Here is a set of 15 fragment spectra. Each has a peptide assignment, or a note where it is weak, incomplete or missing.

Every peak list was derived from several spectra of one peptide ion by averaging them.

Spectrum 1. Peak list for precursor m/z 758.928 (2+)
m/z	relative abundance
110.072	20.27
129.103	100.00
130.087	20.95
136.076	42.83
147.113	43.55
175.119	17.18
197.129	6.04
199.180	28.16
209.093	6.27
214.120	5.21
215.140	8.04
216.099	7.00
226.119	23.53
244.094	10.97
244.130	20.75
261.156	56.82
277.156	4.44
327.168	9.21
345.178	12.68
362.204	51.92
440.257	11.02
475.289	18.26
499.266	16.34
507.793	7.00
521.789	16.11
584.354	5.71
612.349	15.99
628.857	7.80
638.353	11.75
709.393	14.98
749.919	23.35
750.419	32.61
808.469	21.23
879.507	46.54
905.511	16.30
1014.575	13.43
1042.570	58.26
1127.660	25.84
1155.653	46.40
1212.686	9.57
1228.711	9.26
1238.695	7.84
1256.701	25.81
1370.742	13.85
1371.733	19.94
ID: VNERIPVAYLTNK (confidence 0.99)
Ion assignments:
- 147.113: y1+
- 261.156: y2+
- 362.204: y3+
- 475.289: y4+
- 638.353: y5+
- 905.511: y8+
- 214.120: b2+
- 499.266: b4+
- 612.349: b5+
- 808.469: b7+
- 879.507: b8+
- 440.257: b8++
- 1042.570: b9+
- 521.789: b9++
- 1155.653: b10+
- 1256.701: b11+
- 628.857: b11++
- 1370.742: b12+
- 129.103: y1-H2O+
- 130.087: y1-NH3+
- 244.130: y2-NH3+
- 345.178: y3-NH3+
- 1238.695: b11-H2O+
- 584.354: a5+
- 1014.575: a9+
- 1127.660: a10+
- 1228.711: a11+
- 749.919: parent-H2O++
- 750.419: parent-NH3++
- 197.129: internal PV
- 215.140: internal LT
- 216.099: internal TN
- 244.094: internal NE
- 277.156: internal YL
- 136.076: immonium Y
- 1371.733: b12+ 13C

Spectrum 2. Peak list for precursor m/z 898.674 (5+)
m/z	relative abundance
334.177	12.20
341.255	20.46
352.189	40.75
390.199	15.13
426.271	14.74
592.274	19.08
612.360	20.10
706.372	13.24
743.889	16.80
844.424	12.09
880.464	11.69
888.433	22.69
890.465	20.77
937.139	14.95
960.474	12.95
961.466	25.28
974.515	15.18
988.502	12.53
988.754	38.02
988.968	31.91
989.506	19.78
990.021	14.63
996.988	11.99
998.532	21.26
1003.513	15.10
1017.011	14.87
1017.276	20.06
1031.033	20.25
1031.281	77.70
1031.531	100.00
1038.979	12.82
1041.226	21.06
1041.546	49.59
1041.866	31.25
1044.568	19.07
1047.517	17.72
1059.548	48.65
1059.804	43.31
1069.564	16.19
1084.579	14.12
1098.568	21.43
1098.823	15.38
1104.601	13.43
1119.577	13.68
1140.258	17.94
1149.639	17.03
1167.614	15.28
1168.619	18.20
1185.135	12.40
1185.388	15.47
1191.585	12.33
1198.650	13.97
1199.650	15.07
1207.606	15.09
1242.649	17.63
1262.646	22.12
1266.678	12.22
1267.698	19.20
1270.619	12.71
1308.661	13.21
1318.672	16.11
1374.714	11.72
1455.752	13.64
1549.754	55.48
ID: VGVIGIGGLGHIAIKLLHAMGC(+57.02)EVTAFSSNPAKEQEVLAMGADK (confidence 0.60)
Ion assignments:
- 390.199: y4+
- 592.274: y6+
- 1318.672: y12+
- 743.889: y14++
- 844.424: y16++
- 961.466: y18++
- 996.988: y19++
- 1047.517: y20++
- 426.271: b5+
- 1198.650: b24++
- 1038.979: y20-NH3++

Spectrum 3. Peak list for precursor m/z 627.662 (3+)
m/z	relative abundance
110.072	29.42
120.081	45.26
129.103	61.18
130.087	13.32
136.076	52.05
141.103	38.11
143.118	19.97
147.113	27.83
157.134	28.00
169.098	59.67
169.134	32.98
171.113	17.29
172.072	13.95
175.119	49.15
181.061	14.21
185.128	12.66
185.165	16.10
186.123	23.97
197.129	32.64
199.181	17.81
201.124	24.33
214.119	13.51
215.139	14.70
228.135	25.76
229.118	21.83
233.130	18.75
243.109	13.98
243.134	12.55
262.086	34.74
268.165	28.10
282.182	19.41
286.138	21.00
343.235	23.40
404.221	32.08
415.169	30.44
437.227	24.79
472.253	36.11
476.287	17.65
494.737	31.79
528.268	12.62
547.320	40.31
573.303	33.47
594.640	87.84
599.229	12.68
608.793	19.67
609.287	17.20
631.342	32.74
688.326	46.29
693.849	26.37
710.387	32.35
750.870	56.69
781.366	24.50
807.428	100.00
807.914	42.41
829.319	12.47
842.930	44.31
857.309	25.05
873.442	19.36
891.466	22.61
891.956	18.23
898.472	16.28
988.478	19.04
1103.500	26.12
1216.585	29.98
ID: VPAINGILDDGKDTPAER (confidence 0.99)
Ion assignments:
- 175.119: y1+
- 472.253: y4+
- 573.303: y5+
- 688.326: y6+
- 873.442: y8+
- 437.227: y8++
- 988.478: y9+
- 494.737: y9++
- 1103.500: y10+
- 1216.585: y11+
- 608.793: y11++
- 693.849: y13++
- 750.870: y14++
- 842.930: y16++
- 891.466: y17++
- 594.640: y17+++
- 197.129: b2+
- 268.165: b3+
- 169.134: a2+
- 282.182: internal PAI
- 609.287: y11++ 13C
- 891.956: y17++ 13C

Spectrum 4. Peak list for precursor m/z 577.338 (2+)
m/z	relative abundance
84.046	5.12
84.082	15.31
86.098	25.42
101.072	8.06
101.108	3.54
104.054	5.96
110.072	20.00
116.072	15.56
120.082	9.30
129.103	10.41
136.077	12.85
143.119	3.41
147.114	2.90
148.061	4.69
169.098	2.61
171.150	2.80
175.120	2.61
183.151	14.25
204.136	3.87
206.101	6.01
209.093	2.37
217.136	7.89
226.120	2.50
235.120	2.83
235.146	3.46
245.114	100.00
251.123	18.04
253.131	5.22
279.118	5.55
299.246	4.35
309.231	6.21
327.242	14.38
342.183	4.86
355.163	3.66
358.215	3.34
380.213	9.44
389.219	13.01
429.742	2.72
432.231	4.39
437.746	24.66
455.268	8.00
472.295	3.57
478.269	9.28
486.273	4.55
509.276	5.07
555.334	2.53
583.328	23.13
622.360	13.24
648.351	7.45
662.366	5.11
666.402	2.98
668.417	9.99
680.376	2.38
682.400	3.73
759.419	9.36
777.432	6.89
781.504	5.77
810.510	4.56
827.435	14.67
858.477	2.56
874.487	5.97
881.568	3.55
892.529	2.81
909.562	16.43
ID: VKVPNQNGIGK (confidence 0.90)
Ion assignments:
- 147.114: y1+
- 204.136: y2+
- 327.242: b3+
- 666.402: b6+
- 129.103: y1-H2O+
- 309.231: b3-H2O+
- 299.246: a3+
- 84.046: immonium Q-NH3
- 84.082: immonium K-NH3
- 86.098: immonium L/I
- 101.072: immonium Q
- 101.108: immonium K

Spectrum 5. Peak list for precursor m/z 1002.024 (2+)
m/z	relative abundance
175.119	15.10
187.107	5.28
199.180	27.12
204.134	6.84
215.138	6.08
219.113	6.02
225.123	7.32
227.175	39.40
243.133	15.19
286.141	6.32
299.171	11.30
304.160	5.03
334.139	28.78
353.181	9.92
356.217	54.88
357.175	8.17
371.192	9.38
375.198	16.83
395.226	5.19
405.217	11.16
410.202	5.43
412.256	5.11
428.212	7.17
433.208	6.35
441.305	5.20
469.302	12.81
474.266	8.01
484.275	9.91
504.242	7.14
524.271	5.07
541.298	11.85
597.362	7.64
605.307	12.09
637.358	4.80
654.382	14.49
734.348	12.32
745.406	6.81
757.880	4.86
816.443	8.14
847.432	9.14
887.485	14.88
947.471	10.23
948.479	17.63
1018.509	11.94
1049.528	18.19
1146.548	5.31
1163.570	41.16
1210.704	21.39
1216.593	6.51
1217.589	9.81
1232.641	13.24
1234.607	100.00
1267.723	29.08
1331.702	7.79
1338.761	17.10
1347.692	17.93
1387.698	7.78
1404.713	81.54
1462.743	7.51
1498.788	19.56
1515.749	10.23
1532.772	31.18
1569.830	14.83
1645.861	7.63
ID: VEQALMVTIAGIAAGMRNTG (confidence 0.90)
Ion assignments:
- 947.471: y10+
- 1018.509: y11+
- 1232.641: y13+
- 1331.702: y14+
- 1462.743: y15+
- 357.175: b3+
- 428.212: b4+
- 541.298: b5+
- 410.202: b4-H2O+
- 524.271: b5-NH3+

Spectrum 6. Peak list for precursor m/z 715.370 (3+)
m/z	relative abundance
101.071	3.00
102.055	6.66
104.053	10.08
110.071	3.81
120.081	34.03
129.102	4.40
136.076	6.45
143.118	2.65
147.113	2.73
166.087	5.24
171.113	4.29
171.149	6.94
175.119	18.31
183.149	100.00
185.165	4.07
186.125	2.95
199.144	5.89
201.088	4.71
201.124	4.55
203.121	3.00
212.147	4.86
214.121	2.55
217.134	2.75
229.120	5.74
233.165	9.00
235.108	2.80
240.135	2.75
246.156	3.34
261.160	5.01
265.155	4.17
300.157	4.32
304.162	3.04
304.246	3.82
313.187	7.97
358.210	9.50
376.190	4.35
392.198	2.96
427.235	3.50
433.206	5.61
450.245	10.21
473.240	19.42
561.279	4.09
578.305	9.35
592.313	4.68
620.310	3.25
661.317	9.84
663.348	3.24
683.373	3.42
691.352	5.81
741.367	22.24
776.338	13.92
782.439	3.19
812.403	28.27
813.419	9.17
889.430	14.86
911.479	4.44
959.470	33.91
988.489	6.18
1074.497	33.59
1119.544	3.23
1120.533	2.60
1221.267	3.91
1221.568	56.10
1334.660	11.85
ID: VEKGWLPLFDFAYQGFAR (confidence 0.99)
Ion assignments:
- 175.119: y1+
- 246.156: y2+
- 450.245: y4+
- 578.305: y5+
- 741.367: y6+
- 812.403: y7+
- 959.470: y8+
- 1074.497: y9+
- 1221.568: y10+
- 1334.660: y11+
- 229.120: b2+
- 561.279: y5-NH3+
- 201.124: a2+
- 186.125: internal KG
- 233.165: internal LF-CO
- 235.108: internal AY
- 261.160: internal LF
- 358.210: internal PLF
- 376.190: internal LFD
- 473.240: internal PLFD
- 620.310: internal PLFDF
- 691.352: internal PLFDFA
- 101.071: immonium Q
- 102.055: immonium E
- 120.081: immonium F
- 136.076: immonium Y
- 813.419: y7+ 13C

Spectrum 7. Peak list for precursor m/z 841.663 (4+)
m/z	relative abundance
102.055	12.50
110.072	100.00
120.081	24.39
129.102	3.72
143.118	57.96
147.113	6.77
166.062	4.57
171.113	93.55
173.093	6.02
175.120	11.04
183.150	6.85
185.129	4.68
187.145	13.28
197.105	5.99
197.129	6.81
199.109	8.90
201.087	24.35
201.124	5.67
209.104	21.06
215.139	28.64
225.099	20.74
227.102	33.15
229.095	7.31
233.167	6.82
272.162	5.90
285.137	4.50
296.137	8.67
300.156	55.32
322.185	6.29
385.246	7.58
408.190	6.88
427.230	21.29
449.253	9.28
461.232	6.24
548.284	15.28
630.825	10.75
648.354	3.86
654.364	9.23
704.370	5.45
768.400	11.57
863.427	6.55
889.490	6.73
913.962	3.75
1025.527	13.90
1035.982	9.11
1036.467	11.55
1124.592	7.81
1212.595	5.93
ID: VAEIPELHAVSEFIHFAC(+57.02)TSEDINNLSHAL (confidence 0.60)
Ion assignments:
- 427.230: y4+
- 654.364: y6+
- 768.400: y7+
- 1212.595: y11+
- 171.113: b2+
- 300.156: b3+
- 889.490: b8+
- 185.129: y2-H2O+
- 322.185: y3-H2O+
- 1035.982: y18-H2O++
- 143.118: a2+
- 272.162: a3+
- 173.093: internal AE-CO
- 197.105: internal SH-CO
- 199.109: internal PE-CO
- 201.087: internal AE
- 201.124: internal LS
- 209.104: internal HA
- 225.099: internal SH
- 227.102: internal PE
- 229.095: internal NN
- 285.137: internal HF
- 296.137: internal SHA
- 548.284: internal PELHA
- 102.055: immonium E
- 110.072: immonium H
- 120.081: immonium F
- 1036.467: y18-H2O++ 13C

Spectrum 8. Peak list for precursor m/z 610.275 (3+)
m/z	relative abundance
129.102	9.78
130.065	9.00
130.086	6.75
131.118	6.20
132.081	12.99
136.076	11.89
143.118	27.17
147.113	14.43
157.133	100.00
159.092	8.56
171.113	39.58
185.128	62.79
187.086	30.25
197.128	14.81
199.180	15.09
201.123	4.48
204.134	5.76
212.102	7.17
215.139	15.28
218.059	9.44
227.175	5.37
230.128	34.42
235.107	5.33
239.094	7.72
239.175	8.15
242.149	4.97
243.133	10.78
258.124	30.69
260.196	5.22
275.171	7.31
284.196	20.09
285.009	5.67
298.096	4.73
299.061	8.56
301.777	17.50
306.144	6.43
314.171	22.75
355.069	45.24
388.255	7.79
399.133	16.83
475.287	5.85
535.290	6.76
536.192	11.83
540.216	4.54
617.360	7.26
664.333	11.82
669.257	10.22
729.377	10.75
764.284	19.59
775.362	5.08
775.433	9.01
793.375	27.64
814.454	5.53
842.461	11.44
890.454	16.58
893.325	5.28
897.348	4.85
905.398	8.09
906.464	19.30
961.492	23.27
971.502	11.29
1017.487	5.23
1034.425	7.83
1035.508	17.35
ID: VALLSGGGSGHEPMHC(+57.02)GY (confidence 0.90)
Ion assignments:
- 399.133: y3+
- 536.192: y4+
- 764.284: y6+
- 893.325: y7+
- 171.113: b2+
- 284.196: b3+
- 143.118: a2+
- 136.076: immonium Y

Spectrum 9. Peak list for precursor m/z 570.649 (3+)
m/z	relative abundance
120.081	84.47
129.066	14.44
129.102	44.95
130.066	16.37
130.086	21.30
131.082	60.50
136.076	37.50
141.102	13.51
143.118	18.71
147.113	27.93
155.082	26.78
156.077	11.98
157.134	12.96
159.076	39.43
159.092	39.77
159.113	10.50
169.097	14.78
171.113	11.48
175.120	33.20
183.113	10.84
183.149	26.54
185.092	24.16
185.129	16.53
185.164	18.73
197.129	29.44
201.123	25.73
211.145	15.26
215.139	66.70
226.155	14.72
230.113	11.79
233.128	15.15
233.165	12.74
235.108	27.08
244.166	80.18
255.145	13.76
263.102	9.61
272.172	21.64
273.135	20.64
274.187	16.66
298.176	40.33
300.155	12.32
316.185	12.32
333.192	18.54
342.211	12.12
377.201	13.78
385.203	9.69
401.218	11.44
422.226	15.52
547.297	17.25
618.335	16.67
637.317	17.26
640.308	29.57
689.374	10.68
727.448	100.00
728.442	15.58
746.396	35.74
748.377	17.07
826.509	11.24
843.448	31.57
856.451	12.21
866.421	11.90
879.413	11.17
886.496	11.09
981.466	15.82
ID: VLNQEVLAPGAAFQPR (confidence 0.90)
Ion assignments:
- 175.120: y1+
- 272.172: y2+
- 547.297: y4+
- 618.335: y5+
- 689.374: y6+
- 746.396: y7+
- 843.448: y8+
- 422.226: y8++
- 255.145: y2-NH3+
- 185.164: a2+
- 120.081: immonium F

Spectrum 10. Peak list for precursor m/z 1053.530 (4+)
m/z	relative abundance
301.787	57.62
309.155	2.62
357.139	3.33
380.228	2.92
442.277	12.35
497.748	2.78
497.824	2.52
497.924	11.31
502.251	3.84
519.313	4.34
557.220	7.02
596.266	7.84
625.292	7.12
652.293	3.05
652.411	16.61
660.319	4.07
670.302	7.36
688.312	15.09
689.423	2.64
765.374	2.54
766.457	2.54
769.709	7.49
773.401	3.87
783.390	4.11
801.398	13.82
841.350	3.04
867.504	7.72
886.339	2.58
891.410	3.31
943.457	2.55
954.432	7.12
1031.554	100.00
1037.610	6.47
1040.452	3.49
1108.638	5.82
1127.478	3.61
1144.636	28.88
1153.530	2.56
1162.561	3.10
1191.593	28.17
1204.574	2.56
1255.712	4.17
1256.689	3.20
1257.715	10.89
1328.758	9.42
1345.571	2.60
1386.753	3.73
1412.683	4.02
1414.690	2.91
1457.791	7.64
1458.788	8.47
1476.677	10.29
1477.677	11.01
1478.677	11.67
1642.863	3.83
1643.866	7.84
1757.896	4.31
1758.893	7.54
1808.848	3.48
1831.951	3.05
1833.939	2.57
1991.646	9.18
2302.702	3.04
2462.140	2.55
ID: VEAYGGYVGQAGEILHGKASSIEHDGQAMFAGLTNPLPVAR (confidence 0.90)
Ion assignments:
- 442.277: y4+
- 652.411: y6+
- 766.457: y7+
- 867.504: y8+
- 1037.610: y10+
- 519.313: y10++
- 1108.638: y11+
- 1255.712: y12+
- 1386.753: y13+
- 1457.791: y14+
- 1642.863: y16+
- 1757.896: y17+
- 1191.593: y23++
- 1458.788: y14+ 13C
- 1758.893: y17+ 13C

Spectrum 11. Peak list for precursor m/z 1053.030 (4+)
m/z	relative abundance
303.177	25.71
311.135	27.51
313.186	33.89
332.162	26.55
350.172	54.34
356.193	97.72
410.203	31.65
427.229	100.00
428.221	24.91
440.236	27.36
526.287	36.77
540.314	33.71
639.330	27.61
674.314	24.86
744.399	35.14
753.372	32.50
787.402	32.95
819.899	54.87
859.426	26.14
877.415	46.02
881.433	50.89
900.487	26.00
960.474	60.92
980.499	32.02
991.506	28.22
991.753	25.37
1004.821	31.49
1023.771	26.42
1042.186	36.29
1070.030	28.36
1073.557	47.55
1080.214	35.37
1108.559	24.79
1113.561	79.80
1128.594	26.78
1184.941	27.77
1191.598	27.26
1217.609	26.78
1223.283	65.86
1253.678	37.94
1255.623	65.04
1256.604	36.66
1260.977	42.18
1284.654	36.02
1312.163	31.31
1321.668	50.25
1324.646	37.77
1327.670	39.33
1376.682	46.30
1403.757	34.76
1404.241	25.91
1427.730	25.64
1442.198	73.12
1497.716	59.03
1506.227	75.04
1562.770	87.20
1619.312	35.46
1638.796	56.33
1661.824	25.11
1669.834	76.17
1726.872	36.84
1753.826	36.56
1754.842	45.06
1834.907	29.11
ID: VQQAIDTITLLQ(+0.98)MEIEELKEKN(+0.98)N(+0.98)SLSQEVQNAQHQR (confidence 0.85)
Ion assignments:
- 303.177: y2+
- 440.236: y3+
- 639.330: y5+
- 753.372: y6+
- 881.433: y7+
- 980.499: y8+
- 1324.646: y11+
- 356.193: b3+
- 427.229: b4+
- 540.314: b5+
- 991.506: b26+++
- 1661.824: y28-H2O++
- 410.203: b4-NH3+
- 313.186: internal QAI

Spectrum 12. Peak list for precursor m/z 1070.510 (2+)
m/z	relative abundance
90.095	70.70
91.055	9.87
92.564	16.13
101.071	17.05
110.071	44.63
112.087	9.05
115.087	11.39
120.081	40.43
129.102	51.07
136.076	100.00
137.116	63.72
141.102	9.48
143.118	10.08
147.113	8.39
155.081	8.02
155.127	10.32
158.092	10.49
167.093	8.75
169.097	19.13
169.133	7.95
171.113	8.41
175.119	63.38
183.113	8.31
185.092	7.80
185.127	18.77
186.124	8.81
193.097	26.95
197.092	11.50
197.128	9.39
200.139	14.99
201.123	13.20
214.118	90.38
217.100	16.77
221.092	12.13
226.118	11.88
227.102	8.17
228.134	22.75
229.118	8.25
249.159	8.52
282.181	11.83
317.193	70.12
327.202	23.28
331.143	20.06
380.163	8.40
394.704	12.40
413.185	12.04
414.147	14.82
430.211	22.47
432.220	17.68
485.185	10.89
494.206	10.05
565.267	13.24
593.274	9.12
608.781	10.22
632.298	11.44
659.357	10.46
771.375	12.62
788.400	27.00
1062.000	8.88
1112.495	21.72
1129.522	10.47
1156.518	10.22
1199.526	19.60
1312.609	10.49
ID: VNICYFALSPEDEARDAAR (confidence 0.99)
Ion assignments:
- 175.119: y1+
- 317.193: y3+
- 432.220: y4+
- 659.357: y6+
- 788.400: y7+
- 1129.522: y10+
- 565.267: y10++
- 608.781: y11++
- 214.118: b2+
- 327.202: b3+
- 430.211: b4+
- 593.274: b5+
- 158.092: y1-NH3+
- 771.375: y7-NH3+
- 1112.495: y10-NH3+
- 1199.526: y11-NH3+
- 1312.609: y12-NH3+
- 197.092: b2-NH3+
- 413.185: b4-NH3+
- 186.124: a2+
- 1062.000: parent-NH3++
- 183.113: internal LS-H2O
- 185.092: internal SP
- 185.127: internal AL
- 200.139: internal NI-CO
- 201.123: internal LS
- 217.100: internal IC
- 227.102: internal PE
- 228.134: internal NI
- 331.143: internal NIC
- 380.163: internal ICY
- 414.147: internal CYF
- 485.185: internal CYFA
- 494.206: internal NICY
- 112.087: immonium R-NH3
- 120.081: immonium F
- 136.076: immonium Y

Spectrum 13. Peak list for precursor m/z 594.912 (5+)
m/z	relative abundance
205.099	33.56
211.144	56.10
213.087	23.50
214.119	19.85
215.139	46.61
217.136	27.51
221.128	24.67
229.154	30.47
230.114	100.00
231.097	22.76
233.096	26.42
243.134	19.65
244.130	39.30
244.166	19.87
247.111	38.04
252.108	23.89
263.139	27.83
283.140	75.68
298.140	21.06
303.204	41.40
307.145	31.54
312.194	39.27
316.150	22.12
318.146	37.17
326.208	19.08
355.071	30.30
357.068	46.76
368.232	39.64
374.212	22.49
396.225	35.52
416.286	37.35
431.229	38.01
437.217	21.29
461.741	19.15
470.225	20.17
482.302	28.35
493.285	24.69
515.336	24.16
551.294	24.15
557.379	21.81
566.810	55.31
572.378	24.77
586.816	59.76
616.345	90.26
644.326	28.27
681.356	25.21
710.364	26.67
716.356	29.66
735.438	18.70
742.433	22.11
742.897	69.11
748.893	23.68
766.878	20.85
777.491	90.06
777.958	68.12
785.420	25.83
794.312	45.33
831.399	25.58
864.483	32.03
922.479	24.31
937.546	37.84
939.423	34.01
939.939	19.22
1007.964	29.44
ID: VPLHTLRADIDYNTSEAHTTYGVIGVK (confidence 0.90)
Ion assignments:
- 303.204: y3+
- 416.286: y4+
- 572.378: y6+
- 735.438: y7+
- 368.232: y7++
- 937.546: y9+
- 681.356: y13++
- 616.345: b11++
- 229.154: y2-NH3+
- 215.139: b4-H2O++
- 493.285: b9-H2O++

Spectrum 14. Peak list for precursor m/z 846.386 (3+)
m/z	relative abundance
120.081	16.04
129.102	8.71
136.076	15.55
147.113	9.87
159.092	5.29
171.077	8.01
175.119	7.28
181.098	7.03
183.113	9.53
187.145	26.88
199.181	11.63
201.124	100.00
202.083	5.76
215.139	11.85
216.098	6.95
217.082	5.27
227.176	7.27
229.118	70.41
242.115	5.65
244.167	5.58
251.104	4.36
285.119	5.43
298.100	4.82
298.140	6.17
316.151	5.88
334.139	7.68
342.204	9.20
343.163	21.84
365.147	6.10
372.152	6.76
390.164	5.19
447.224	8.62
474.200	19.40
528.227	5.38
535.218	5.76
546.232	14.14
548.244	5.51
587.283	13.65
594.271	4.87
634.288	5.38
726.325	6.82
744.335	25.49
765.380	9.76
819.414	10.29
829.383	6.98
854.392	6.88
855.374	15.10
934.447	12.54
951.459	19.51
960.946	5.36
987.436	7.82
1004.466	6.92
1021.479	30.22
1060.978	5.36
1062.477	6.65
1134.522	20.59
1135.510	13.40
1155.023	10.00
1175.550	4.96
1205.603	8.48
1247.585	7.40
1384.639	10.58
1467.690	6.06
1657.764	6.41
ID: VESTNSYVLC(+57.02)HLFDQPTHTSAM (confidence 0.90)
Ion assignments:
- 546.232: y5+
- 744.335: y7+
- 987.436: y9+
- 1134.522: y10+
- 1247.585: y11+
- 1384.639: y12+
- 1657.764: y14+
- 829.383: y14++
- 1060.978: y18++
- 1155.023: y20++
- 229.118: b2+
- 316.151: b3+
- 528.227: y5-H2O+
- 726.325: y7-H2O+
- 854.392: y8-H2O+
- 855.374: y8-NH3+
- 951.459: y16-H2O++
- 298.140: b3-H2O+
- 1135.510: b10-H2O+
- 201.124: a2+
- 202.083: internal NS
- 216.098: internal TN
- 217.082: internal ES
- 251.104: internal SY
- 298.100: internal C(+57.02)H
- 365.147: internal NSY
- 390.164: internal STNS
- 120.081: immonium F
- 136.076: immonium Y

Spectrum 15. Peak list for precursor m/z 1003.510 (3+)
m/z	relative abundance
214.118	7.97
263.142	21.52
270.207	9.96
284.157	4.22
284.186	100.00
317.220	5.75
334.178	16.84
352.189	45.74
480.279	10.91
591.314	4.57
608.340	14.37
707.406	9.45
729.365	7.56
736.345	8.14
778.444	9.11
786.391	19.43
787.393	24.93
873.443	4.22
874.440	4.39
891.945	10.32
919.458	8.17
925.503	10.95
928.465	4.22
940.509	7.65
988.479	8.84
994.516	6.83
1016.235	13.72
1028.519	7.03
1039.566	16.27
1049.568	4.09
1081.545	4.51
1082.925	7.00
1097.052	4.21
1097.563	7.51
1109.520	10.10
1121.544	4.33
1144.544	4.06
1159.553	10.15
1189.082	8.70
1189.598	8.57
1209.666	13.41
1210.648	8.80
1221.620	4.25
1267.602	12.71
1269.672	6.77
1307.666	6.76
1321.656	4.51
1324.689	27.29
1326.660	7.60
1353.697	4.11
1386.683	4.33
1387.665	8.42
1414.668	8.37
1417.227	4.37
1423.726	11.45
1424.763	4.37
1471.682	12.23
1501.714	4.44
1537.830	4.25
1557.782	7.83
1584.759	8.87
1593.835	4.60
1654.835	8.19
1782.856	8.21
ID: VGGVATYRN(+0.98)SNFFGLVDGLN(+0.98)FAVQYLGK (confidence 0.80); alternatively VGGVATYRN(+0.98)SN(+0.98)FFGLVDGLNFAVQYLGK (confidence 0.10); alternatively VGGVATYRNSN(+0.98)FFGLVDGLN(+0.98)FAVQYLGK (confidence 0.05)
Same sequence; the site is what is uncertain.
Ion assignments (top candidate):
- 317.220: y3+
- 480.279: y4+
- 608.340: y5+
- 707.406: y6+
- 778.444: y7+
- 925.503: y8+
- 1210.648: y11+
- 1424.763: y13+
- 1537.830: y14+
- 214.118: b3+
- 919.458: b9+
- 1267.602: b12+
- 1414.668: b13+
- 1471.682: b14+
- 736.345: b14++
- 1584.759: b15+
- 928.465: b18++
- 591.314: y5-NH3+
- 1307.666: y12-H2O+
- 787.393: b8-NH3+
- 988.479: b10-H2O+
- 1386.683: a13+
- 334.178: internal YLG

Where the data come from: Species sampled: Escherichia coli. The spectra were recorded with HCD fragmentation.